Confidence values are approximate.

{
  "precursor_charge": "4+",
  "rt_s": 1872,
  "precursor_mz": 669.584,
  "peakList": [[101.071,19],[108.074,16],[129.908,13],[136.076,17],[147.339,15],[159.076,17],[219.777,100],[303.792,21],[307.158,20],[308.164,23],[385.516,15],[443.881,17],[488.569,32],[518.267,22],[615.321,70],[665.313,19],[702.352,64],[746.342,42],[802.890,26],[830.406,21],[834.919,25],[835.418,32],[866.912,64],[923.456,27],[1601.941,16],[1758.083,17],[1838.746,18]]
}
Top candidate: ESRPHSRPYM[Oxidation]AYLQIQSPAGQSR
Conf.: 90%
Monoisotopic mass: 2674.3034 Da; Share of listed intensity explained: 50%; Bonds covered: 7 of 22; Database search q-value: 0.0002; Protein match: Cathepsin G (CTSG, P08311); Observed mass: 2674.307 Da
Peaks accounted for:
- y6, 615.321
- y7, 702.352
- b14++, 866.912
- b12++, 746.342
- b15++, 923.456
- b13++, 802.890
- y6++, 308.164
- y5, 518.267
- y8, 830.406
- immonium Q, 101.071
- immonium Y, 136.076

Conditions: Sampled organism(s): Homo sapiens. Sample details: material: lung tissue, laser capture microdissected; clinical group: idiopathic pulmonary fibrosis. The proteins underwent trypsin digestion. Mass spectrometer: Q Exactive HF. Fragmentation method: HCD.